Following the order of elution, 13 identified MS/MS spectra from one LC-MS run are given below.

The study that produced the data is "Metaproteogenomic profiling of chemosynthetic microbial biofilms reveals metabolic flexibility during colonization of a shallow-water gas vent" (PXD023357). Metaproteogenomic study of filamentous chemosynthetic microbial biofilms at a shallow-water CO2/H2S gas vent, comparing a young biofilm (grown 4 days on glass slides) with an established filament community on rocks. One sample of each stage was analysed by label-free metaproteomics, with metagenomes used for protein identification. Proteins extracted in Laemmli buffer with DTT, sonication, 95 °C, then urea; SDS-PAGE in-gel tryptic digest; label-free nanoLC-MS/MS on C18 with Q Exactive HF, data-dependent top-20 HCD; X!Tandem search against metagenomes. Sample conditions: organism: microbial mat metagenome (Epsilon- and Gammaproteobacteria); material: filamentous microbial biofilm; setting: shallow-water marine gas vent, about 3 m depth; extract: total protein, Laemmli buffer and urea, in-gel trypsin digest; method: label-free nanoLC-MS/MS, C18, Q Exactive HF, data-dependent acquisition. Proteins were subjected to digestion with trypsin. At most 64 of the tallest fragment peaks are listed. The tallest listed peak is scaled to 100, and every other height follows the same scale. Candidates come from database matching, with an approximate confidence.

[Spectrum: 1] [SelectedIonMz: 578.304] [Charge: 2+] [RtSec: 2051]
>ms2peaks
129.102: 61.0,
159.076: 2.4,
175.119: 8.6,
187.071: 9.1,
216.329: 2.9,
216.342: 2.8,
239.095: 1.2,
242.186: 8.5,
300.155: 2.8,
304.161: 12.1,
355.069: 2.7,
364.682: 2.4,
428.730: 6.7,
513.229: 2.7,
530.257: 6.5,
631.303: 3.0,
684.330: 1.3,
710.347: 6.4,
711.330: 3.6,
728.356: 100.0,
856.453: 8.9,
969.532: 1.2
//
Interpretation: GEIKPTPEER
Certainty: 0.99
Peaks accounted for: 159.076 -> a2+; 175.119 -> y1+; 187.071 -> b2+; 242.186 -> internal IK; 300.155 -> b3+; 304.161 -> y2+; 364.682 -> y6++; 428.730 -> y7++; 513.229 -> y4-NH3+; 530.257 -> y4+; 631.303 -> y5+; 710.347 -> y6-H2O+; 711.330 -> y6-NH3+; 728.356 -> y6+; 856.453 -> y7+; 969.532 -> y8+

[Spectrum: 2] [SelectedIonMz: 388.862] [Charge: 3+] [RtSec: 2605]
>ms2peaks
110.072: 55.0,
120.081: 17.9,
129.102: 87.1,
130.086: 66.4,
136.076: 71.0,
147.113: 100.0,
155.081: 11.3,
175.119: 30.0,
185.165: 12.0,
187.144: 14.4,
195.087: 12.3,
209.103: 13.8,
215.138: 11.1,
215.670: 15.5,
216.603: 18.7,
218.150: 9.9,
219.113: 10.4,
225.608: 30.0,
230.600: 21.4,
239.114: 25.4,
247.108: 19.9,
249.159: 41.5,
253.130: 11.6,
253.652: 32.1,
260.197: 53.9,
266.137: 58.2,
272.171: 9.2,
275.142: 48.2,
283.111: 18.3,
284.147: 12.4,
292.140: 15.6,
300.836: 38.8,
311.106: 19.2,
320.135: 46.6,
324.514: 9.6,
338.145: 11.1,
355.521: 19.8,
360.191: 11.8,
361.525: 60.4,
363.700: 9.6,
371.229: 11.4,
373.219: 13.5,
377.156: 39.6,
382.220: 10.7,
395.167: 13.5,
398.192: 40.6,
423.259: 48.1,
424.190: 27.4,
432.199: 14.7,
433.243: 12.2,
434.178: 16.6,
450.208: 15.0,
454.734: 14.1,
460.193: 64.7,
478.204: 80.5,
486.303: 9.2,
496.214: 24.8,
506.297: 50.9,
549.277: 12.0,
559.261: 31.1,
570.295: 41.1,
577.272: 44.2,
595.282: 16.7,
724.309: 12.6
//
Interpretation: EAHGTVM(ox)YIK
Certainty: 0.99
Peaks accounted for: 110.072 -> imm(H); 129.102 -> y1-H2O+; 130.086 -> y1-NH3+; 136.076 -> imm(Y); 147.113 -> y1+; 260.197 -> y2+; 320.135 -> b3-H2O+; 338.145 -> b3+; 377.156 -> b4-H2O+; 395.167 -> b4+; 423.259 -> y3+; 424.190 -> internal M(ox)YI; 478.204 -> b5-H2O+; 496.214 -> b5+; 506.297 -> y4-CH4SO+; 570.295 -> y4+; 577.272 -> b6-H2O+; 595.282 -> b6+; 724.309 -> b7-H2O+

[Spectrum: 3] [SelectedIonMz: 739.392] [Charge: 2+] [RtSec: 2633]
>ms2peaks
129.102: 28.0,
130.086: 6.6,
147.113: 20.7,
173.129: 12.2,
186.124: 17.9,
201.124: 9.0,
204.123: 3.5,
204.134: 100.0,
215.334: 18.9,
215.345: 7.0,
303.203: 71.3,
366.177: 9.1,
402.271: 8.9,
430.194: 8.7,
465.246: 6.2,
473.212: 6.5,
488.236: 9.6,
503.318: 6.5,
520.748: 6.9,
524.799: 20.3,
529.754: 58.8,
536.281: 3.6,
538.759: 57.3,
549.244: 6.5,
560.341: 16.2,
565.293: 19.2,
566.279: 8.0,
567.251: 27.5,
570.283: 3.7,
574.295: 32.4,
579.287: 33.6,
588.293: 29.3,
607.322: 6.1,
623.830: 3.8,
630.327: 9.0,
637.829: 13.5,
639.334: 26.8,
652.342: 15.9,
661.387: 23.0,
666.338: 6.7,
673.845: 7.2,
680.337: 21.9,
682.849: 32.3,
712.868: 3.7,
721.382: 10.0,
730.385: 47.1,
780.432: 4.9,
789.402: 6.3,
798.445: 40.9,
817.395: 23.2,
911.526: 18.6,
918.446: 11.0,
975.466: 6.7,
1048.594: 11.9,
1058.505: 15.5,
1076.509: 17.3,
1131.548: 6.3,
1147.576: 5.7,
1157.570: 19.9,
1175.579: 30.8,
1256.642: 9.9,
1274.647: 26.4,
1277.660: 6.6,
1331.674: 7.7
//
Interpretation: LSGGDHLHTGTVVGK
Certainty: 0.99
Peaks accounted for: 129.102 -> y1-H2O+; 130.086 -> y1-NH3+; 147.113 -> y1+; 173.129 -> a2+; 186.124 -> y2-H2O+; 201.124 -> b2+; 204.134 -> y2+; 303.203 -> y3+; 366.177 -> internal DHL; 402.271 -> y4+; 430.194 -> b5+; 488.236 -> b10++; 503.318 -> y5+; 524.799 -> y10++; 529.754 -> b11-H2O++; 538.759 -> b11++; 549.244 -> b6-H2O+; 560.341 -> y6+; 567.251 -> b6+; 579.287 -> b12-H2O++; 588.293 -> b12++; 630.327 -> y13-H2O++; 637.829 -> b13++; 639.334 -> y13++; 652.342 -> a7+; 661.387 -> y7+; 666.338 -> b14++; 673.845 -> y14-H2O++; 680.337 -> b7+; 682.849 -> y14++; 730.385 -> parent-H2O++; 780.432 -> y8-H2O+; 789.402 -> a8+; 798.445 -> y8+; 817.395 -> b8+; 911.526 -> y9+; 918.446 -> b9+; 975.466 -> b10+; 1048.594 -> y10+; 1058.505 -> b11-H2O+; 1076.509 -> b11+; 1157.570 -> b12-H2O+; 1175.579 -> b12+; 1256.642 -> b13-H2O+; 1274.647 -> b13+; 1277.660 -> y13+; 1331.674 -> b14+

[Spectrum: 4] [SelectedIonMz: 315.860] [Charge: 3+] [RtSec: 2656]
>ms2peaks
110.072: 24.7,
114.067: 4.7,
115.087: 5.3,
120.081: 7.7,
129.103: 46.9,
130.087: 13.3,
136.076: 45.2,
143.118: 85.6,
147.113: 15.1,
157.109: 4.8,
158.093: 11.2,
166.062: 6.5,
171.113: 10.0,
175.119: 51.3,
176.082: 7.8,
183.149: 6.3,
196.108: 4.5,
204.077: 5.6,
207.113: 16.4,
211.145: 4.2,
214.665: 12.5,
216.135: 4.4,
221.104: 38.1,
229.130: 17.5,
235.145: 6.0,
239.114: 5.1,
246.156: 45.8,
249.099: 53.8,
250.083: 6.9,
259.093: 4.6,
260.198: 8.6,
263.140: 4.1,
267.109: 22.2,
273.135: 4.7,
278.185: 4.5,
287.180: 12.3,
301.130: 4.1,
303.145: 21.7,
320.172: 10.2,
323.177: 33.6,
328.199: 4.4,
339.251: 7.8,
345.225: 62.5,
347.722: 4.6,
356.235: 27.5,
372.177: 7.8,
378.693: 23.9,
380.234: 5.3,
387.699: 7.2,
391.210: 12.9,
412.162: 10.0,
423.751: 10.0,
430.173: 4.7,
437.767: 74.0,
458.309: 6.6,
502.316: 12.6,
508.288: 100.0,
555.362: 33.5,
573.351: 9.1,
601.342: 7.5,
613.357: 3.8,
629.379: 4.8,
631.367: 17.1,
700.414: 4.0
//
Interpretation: AYRPIVAR
Certainty: 0.99
Peaks accounted for: 136.076 -> imm(Y); 157.109 -> y1-H2O+; 158.093 -> y1-NH3+; 175.119 -> y1+; 196.108 -> b3++; 207.113 -> a2+; 229.130 -> y2-NH3+; 246.156 -> y2+; 278.185 -> y5++; 328.199 -> y3-NH3+; 345.225 -> y3+; 347.722 -> y6-NH3++; 356.235 -> y6++; 391.210 -> b3+; 437.767 -> y7++; 458.309 -> y4+; 555.362 -> y5+; 573.351 -> a5+; 601.342 -> b5+; 700.414 -> b6+

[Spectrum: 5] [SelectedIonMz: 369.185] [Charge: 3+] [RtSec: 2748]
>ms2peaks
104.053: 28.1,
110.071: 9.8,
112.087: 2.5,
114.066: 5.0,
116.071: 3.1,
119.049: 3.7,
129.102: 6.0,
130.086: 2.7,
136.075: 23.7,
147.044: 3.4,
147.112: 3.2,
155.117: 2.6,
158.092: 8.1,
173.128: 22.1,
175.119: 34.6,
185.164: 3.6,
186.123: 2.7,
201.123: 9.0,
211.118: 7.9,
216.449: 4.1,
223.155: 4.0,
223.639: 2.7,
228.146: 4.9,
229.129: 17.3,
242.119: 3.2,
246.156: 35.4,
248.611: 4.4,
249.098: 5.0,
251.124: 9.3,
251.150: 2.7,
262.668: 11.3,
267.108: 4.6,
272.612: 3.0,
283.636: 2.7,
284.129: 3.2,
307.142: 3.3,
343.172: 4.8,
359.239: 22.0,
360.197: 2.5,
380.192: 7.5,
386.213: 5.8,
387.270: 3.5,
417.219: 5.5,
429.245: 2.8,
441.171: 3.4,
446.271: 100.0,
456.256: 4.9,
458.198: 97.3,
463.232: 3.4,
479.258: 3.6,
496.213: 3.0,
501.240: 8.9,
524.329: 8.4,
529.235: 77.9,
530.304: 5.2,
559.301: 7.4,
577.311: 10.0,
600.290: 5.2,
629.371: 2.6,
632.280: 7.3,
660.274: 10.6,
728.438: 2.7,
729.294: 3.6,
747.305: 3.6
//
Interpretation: ARDDAMSLAR
Certainty: 0.99
Peaks accounted for: 104.053 -> imm(M); 112.087 -> imm(R-NH3); 158.092 -> y1-NH3+; 173.128 -> internal SL-CO; 175.119 -> y1+; 201.123 -> internal SL; 211.118 -> b2-NH3+; 223.639 -> y4++; 228.146 -> b2+; 229.129 -> y2-NH3+; 246.156 -> y2+; 343.172 -> b3+; 359.239 -> y3+; 429.245 -> y4-NH3+; 441.171 -> b4-NH3+; 446.271 -> y4+; 458.198 -> b4+; 501.240 -> a5+; 529.235 -> b5+; 559.301 -> y5-H2O+; 577.311 -> y5+; 632.280 -> a6+; 660.274 -> b6+; 729.294 -> b7-H2O+; 747.305 -> b7+

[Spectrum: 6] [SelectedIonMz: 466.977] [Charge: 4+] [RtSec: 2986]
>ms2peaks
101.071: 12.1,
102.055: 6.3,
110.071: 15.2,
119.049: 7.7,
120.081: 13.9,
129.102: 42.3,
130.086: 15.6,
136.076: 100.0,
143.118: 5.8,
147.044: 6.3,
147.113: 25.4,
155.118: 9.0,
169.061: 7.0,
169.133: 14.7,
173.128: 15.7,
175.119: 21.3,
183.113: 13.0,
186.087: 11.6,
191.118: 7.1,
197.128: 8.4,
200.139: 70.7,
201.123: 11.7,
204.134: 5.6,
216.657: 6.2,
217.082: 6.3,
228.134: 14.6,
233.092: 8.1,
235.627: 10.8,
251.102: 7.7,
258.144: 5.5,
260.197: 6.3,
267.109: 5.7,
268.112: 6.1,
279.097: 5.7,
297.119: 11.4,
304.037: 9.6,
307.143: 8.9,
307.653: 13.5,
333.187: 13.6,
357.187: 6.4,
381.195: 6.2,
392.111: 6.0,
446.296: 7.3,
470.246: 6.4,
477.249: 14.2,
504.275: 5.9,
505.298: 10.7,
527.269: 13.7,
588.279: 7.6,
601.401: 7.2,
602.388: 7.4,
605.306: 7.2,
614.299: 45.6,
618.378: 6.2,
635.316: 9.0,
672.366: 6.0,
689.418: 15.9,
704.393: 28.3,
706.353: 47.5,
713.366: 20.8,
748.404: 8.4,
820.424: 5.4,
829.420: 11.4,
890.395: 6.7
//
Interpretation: YDEM(ox)IKQEVVSGHASR
Certainty: 0.90
Peaks accounted for: 101.071 -> imm(Q); 102.055 -> imm(E); 110.071 -> imm(H); 136.076 -> imm(Y); 175.119 -> y1+; 235.627 -> y4++; 251.102 -> a2+; 279.097 -> b2+; 307.653 -> y6++; 333.187 -> y3+; 357.187 -> y7++; 392.111 -> internal DEM(ox); 470.246 -> y4+; 527.269 -> y5+; 614.299 -> y6+; 713.366 -> y7+

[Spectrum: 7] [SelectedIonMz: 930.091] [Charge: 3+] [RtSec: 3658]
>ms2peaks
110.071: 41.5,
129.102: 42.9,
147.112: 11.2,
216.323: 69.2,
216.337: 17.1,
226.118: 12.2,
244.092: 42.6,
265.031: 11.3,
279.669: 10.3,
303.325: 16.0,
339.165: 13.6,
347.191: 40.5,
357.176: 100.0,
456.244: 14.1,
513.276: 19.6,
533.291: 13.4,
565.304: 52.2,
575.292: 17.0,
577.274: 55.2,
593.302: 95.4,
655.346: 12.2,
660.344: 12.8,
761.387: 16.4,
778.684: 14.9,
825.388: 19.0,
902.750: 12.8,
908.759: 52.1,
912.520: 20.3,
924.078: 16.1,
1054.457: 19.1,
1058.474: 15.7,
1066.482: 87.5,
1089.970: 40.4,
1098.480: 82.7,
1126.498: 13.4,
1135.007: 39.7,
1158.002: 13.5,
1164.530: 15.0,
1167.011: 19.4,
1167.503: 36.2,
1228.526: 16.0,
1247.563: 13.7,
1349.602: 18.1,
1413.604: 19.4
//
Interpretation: ENLVHPNDDVNKGQSSNDTFPTGM(ox)R
Certainty: 0.90
Peaks accounted for: 110.071 -> imm(H); 244.092 -> b2+; 339.165 -> b3-H2O+; 357.176 -> b3+; 456.244 -> b4+; 513.276 -> y5-CH4SO+; 565.304 -> a5+; 575.292 -> b5-H2O+; 577.274 -> y5+; 593.302 -> b5+; 660.344 -> y6-CH4SO+; 761.387 -> y7-CH4SO+; 825.388 -> y7+; 908.759 -> parent-CH4SO+++; 924.078 -> parent-H2O+++; 1054.457 -> y9+; 1066.482 -> y20-CH4SO++; 1089.970 -> y20-NH3++; 1098.480 -> y20++; 1135.007 -> y21-CH4SO++; 1158.002 -> y21-H2O++; 1164.530 -> y11-CH4SO+; 1167.011 -> y21++; 1167.503 -> y21++ isotope; 1228.526 -> y11+; 1247.563 -> b11+; 1349.602 -> y13-CH4SO+; 1413.604 -> y13+

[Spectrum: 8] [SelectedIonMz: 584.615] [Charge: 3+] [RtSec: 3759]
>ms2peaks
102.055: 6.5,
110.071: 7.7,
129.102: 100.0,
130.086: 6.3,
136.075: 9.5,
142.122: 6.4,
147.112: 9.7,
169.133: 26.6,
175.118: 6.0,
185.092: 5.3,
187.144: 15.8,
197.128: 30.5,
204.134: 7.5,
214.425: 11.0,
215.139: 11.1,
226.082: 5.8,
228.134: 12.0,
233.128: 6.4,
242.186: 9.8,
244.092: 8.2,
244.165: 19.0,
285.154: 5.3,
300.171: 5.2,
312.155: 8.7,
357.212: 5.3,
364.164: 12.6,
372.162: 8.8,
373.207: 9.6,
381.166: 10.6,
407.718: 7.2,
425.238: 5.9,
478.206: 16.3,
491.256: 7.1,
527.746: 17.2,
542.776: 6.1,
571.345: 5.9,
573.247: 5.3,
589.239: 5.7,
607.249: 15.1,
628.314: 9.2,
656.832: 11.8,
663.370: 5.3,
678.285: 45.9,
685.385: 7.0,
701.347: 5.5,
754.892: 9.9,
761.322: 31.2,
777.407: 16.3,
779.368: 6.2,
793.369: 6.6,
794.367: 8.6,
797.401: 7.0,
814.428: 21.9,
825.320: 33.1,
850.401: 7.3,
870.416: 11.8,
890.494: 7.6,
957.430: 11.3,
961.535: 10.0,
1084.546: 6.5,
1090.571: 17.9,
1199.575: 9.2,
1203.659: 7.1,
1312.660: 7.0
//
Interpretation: LKDTLNEIM(ox)AENC(cam)GK
Certainty: 0.99
Peaks accounted for: 102.055 -> imm(E); 129.102 -> y1-H2O+; 130.086 -> y1-NH3+; 147.112 -> y1+; 204.134 -> y2+; 242.186 -> b2+; 357.212 -> b3+; 364.164 -> y3+; 407.718 -> b7++; 478.206 -> y4+; 571.345 -> b5+; 589.239 -> y5-H2O+; 607.249 -> y5+; 678.285 -> y6+; 685.385 -> b6+; 761.322 -> y7-CH4SO+; 797.401 -> b7-NH3+; 814.428 -> b7+; 825.320 -> y7+

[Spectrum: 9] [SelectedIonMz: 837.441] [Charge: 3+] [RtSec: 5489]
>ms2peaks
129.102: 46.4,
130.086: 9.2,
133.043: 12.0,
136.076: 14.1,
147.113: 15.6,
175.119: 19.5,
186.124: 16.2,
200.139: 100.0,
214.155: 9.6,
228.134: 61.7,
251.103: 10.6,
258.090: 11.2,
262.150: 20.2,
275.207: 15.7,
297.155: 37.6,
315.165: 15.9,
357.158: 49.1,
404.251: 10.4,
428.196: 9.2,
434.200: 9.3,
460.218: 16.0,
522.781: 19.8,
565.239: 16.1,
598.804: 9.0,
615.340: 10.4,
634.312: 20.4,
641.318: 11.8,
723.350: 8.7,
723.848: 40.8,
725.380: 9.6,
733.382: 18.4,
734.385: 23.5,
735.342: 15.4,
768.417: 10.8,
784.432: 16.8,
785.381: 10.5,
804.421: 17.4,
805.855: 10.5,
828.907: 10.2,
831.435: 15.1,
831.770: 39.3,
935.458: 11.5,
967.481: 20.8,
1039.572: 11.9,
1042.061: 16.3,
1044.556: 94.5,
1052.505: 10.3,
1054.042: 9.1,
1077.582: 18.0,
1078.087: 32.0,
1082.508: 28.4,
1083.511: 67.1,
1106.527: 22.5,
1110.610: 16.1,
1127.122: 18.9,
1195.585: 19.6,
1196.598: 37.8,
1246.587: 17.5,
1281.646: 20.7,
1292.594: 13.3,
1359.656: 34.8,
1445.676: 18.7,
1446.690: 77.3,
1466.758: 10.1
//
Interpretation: C(cam)PVAAIRPAMVDGKPSLEVDEKK
Certainty: 0.90
Peaks accounted for: 129.102 -> y1-H2O+; 130.086 -> y1-NH3+; 133.043 -> a1+; 147.113 -> y1+; 258.090 -> b2+; 275.207 -> y2+; 357.158 -> b3+; 404.251 -> y3+; 428.196 -> b4+; 522.781 -> y9++; 615.340 -> y11++; 641.318 -> internal PSLEVD; 768.417 -> b7+; 831.435 -> parent-H2O+++; 831.770 -> parent-NH3+++; 1042.061 -> y19++; 1044.556 -> y9+; 1054.042 -> b20++; 1077.582 -> y20++; 1078.087 -> y20++ isotope; 1127.122 -> y21++; 1281.646 -> b12+; 1466.758 -> b14+

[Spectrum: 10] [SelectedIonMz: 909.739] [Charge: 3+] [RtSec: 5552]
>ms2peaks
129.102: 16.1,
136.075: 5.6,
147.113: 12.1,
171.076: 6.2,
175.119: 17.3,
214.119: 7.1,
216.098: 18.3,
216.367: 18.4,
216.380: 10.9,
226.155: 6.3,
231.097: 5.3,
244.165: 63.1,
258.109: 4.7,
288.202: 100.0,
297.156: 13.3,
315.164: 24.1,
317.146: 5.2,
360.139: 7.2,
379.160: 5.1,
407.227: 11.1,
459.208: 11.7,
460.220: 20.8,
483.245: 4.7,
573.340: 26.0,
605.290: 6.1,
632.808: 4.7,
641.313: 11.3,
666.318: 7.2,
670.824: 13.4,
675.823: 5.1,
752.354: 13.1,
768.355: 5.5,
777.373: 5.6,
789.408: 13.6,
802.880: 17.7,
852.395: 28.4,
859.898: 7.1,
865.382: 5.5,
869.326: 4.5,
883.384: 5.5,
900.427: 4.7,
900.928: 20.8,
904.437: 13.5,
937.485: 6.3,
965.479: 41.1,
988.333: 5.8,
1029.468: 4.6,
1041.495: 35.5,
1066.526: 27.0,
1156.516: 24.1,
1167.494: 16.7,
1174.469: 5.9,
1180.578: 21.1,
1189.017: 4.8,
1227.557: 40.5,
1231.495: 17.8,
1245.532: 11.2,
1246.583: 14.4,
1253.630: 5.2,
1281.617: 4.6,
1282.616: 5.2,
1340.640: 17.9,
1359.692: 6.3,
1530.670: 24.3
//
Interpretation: RPPEGEWLTNTSQGGSM(ox)DYM(ox)DVPK
Certainty: 0.99
Peaks accounted for: 129.102 -> y1-H2O+; 136.075 -> imm(Y); 147.113 -> y1+; 226.155 -> y2-H2O+; 244.165 -> y2+; 317.146 -> internal TNT; 483.245 -> b8++; 605.290 -> y5+; 632.808 -> b11-NH3++; 641.313 -> b11++; 666.318 -> b6+; 675.823 -> b12-H2O++; 768.355 -> y6+; 777.373 -> b14++; 852.395 -> b7+; 865.382 -> y7-H2O+; 883.384 -> y7+; 937.485 -> a8+; 965.479 -> b8+; 1066.526 -> b9+; 1167.494 -> y11-CH4SO+; 1174.469 -> y10+; 1180.578 -> b10+; 1231.495 -> y11+; 1253.630 -> a11+; 1281.617 -> b11+; 1282.616 -> b11+ isotope

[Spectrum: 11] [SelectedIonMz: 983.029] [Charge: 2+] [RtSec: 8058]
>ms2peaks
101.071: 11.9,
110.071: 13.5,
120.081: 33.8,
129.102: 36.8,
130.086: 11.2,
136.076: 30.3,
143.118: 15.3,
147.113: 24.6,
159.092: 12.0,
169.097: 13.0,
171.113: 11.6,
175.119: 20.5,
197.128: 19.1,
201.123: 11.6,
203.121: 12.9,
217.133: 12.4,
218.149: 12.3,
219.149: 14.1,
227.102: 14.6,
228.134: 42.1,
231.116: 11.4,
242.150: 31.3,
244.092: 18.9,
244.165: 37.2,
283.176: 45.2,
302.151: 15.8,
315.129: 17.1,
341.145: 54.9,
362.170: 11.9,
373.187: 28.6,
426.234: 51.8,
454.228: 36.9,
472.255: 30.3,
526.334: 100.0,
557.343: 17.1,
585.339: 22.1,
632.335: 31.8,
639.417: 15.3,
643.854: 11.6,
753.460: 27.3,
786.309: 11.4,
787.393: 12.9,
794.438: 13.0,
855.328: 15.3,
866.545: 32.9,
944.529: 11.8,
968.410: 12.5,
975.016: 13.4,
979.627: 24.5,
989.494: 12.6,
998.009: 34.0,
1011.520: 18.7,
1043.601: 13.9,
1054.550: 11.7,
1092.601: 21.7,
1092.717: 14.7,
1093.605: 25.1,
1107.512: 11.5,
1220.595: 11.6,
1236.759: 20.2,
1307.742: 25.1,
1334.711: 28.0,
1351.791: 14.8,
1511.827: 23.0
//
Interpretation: (pyro)-QTAGIC(cam)DGSLIINLPGKPK
Certainty: 0.99
Peaks accounted for: 101.071 -> imm(Q); 129.102 -> y1-H2O+; 130.086 -> y1-NH3+; 147.113 -> y1+; 242.150 -> internal AGI; 244.165 -> y2+; 283.176 -> internal PGK; 341.145 -> b4+; 426.234 -> a5+; 454.228 -> b5+; 526.334 -> y5+; 639.417 -> y6+; 753.460 -> y7+; 786.309 -> b8+; 855.328 -> b9-H2O+; 866.545 -> y8+; 968.410 -> b10-H2O+; 979.627 -> y9+; 1092.717 -> y10+; 1236.759 -> y12+; 1351.791 -> y13+; 1511.827 -> y14+

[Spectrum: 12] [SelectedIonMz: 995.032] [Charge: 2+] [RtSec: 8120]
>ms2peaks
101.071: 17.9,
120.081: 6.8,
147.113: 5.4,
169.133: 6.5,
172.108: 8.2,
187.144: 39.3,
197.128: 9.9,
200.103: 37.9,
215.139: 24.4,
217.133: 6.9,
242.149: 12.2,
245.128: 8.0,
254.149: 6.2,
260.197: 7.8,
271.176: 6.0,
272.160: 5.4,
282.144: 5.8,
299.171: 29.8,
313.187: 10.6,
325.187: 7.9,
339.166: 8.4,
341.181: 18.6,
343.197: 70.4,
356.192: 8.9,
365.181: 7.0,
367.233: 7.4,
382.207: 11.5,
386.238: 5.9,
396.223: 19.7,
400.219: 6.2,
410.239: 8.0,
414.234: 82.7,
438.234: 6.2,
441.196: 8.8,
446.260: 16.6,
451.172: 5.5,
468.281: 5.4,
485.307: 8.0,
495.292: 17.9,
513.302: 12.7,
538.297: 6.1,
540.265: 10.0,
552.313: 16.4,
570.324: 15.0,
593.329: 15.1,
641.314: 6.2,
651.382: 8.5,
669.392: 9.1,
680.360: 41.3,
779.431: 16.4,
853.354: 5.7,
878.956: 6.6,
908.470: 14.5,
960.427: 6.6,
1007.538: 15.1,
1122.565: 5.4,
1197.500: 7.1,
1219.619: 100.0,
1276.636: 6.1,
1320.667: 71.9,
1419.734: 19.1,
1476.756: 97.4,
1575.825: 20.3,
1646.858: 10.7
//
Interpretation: TIQAVGVTPDVEVSFGEIK
Certainty: 0.99
Peaks accounted for: 101.071 -> imm(Q); 120.081 -> imm(F); 147.113 -> y1+; 172.108 -> internal QA-CO; 187.144 -> a2+; 197.128 -> b2-H2O+; 200.103 -> internal QA; 215.139 -> b2+; 242.149 -> internal IQ; 260.197 -> y2+; 299.171 -> internal QAV; 313.187 -> internal IQA; 325.187 -> b3-H2O+; 343.197 -> b3+; 356.192 -> internal QAVG; 386.238 -> a4+; 396.223 -> b4-H2O+; 414.234 -> b4+; 441.196 -> internal PDVE; 446.260 -> y4+; 485.307 -> a5+; 495.292 -> b5-H2O+; 513.302 -> b5+; 540.265 -> internal PDVEV; 552.313 -> b6-H2O+; 570.324 -> b6+; 593.329 -> y5+; 651.382 -> b7-H2O+; 669.392 -> b7+; 680.360 -> y6+; 779.431 -> y7+; 878.956 -> y17-H2O++; 908.470 -> y8+; 1007.538 -> y9+; 1122.565 -> y10+; 1219.619 -> y11+; 1320.667 -> y12+; 1419.734 -> y13+; 1476.756 -> y14+; 1575.825 -> y15+; 1646.858 -> y16+

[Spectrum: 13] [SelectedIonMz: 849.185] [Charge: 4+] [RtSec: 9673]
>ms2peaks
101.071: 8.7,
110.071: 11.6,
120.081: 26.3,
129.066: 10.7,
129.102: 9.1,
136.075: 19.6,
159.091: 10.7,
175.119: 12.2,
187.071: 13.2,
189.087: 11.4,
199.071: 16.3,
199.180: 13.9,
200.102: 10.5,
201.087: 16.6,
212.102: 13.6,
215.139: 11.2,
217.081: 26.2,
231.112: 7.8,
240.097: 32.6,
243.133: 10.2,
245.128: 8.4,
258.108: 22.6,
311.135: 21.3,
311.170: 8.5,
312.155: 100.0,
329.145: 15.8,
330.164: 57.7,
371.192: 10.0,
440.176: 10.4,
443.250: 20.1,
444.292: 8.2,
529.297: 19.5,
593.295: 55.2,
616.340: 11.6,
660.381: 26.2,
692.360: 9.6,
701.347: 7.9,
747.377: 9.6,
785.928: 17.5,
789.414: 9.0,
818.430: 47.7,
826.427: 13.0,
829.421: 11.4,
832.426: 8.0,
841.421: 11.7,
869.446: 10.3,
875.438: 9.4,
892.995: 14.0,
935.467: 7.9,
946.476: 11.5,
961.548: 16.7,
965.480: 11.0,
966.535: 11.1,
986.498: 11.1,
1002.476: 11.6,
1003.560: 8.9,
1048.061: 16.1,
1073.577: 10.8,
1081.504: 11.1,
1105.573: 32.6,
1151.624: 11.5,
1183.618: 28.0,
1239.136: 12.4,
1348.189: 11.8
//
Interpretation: DTLIEQAEQGVDYFTIHAGLLLHHVPM(ox)TTK
Certainty: 0.90
Peaks accounted for: 101.071 -> imm(Q); 110.071 -> imm(H); 120.081 -> imm(F); 129.066 -> internal AG; 129.102 -> y1-H2O+; 136.075 -> imm(Y); 189.087 -> a2+; 199.071 -> b2-H2O+; 200.102 -> internal QA; 201.087 -> internal AE; 215.139 -> internal TL; 217.081 -> b2+; 240.097 -> internal EQ-H2O; 243.133 -> internal IE; 258.108 -> internal EQ; 311.135 -> internal EQA-H2O; 312.155 -> b3-H2O+; 329.145 -> internal EQA; 330.164 -> b3+; 371.192 -> internal IEQ; 443.250 -> b4+; 529.297 -> y5-CH4SO+; 593.295 -> y5+; 692.360 -> y6+; 785.928 -> y14++; 789.414 -> y21+++; 829.421 -> y7+; 892.995 -> y16++; 966.535 -> y17++; 1048.061 -> y18++; 1073.577 -> y19-CH4SO++; 1105.573 -> y19++; 1151.624 -> y21-CH4SO++; 1183.618 -> y21++; 1239.136 -> y22-NH3++